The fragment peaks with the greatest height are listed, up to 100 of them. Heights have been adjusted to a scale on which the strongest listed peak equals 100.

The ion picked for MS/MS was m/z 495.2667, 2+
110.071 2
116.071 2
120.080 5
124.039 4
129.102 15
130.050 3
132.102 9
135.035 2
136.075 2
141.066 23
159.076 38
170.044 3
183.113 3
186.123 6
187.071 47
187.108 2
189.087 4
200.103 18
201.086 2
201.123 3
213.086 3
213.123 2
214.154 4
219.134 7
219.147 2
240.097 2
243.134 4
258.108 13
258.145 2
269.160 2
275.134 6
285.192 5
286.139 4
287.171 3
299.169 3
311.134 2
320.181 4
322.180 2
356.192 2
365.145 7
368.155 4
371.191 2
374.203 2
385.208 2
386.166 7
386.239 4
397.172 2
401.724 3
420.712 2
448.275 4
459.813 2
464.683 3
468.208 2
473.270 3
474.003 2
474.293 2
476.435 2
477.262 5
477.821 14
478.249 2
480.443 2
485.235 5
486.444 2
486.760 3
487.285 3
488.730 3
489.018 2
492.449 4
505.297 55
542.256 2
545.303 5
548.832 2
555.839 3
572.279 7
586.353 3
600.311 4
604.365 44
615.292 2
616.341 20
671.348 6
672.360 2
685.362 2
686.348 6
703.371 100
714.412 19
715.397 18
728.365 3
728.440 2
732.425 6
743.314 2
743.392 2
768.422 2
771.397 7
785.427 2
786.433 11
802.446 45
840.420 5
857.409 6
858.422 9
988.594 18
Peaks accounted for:
- 132.10: y1 +L
- 219.13: y2 +S
- 320.18: y3 +T
- 448.28: y4 +K
- 505.30: y5 +G
- 604.37: y6 +V
- 732.43: y7 +Q
- 187.07: b2 +GE
- 258.11: b3 +A
- 386.17: b4 +Q
- 485.24: b5 +V
- 542.26: b6 +G
- 771.40: b8 +KT
- 858.42: b9 +S
- 201.12: y2-H2O
- 487.29: y5-H2O
- 586.35: y6-H2O
- 714.41: y7-H2O
- 715.40: y7-NH3
- 786.43: y8-NH3
- 240.10: b3-H2O
- 368.16: b4-H2O
- 468.21: b5-NH3
- 840.42: b9-H2O
- 420.71: b9-H2O++
- 159.08: a2
- 186.12: internal-GK
- 189.09: internal-TS
- 200.10: internal-AQ
- 201.09: internal-EA
- 269.16: internal-GKT-H2O
- 285.19: internal-VGK
- 287.17: internal-GKT
- 299.17: internal-AQV
- 356.19: internal-AQVG
- 374.20: internal-GKTS
- 386.24: internal-VGKT
Match: GEAQVGKTSL
Posterior probability: 0.99
Elemental formula: C41H72N12O16; Matched intensity: 48%; Backbone bonds with an ion: 8 of 9; Source protein: Mitochondrial Rho GTPase 2 (RHOT2, Q8IXI1); Position in protein: 11-20; Precursor neutral mass: 988.519 Da
Apparently also in the isolation window: GEVSARQEL (2+), giving b3 286.14, y4 545.30, b6 600.31, y5 616.34, y6 703.37, b7 728.37, b8 857.41

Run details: Sample organism: Homo sapiens. Experimental condition: strain: CAMA-1; material: cell line; health: breast adenocarcinoma (HR+); treatment: abemaciclib. Protease treatment was omitted before the peptides were measured. Source instrument: LTQ FT.